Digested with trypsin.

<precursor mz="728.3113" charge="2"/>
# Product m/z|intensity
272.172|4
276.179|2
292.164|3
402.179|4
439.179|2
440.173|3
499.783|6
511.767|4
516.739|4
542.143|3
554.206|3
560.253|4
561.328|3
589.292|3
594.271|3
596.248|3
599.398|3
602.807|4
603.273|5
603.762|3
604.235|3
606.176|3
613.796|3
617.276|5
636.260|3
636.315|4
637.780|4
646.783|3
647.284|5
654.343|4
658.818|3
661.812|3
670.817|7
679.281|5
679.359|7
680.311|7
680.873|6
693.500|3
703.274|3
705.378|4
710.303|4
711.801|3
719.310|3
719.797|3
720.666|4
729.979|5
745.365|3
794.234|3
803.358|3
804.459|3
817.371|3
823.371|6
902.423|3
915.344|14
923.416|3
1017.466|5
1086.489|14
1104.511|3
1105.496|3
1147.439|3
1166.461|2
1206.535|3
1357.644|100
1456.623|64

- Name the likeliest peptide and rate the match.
  YSSSEVNHLS(+79.97)PR [90%]

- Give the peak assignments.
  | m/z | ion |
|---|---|
| 272.17 | y2 |
| 803.36 | y6 |
| 402.18 | y6^2 |
| 902.42 | y7 |
| 603.27 | y10^2 |
| 646.78 | y11^2 |
| 554.21 | b5 |
| 1017.47 | b9 |
| 705.38 | y6-98 |
| 804.46 | y7-98 |
| 594.27 | y10-18^2 |
| 637.78 | y11-18^2 |
| 1086.49 | b10-98 |
| 1166.46 | b10-18 |
| 719.31 | precursor-18^2 |
| 719.80 | precursor-17^2 |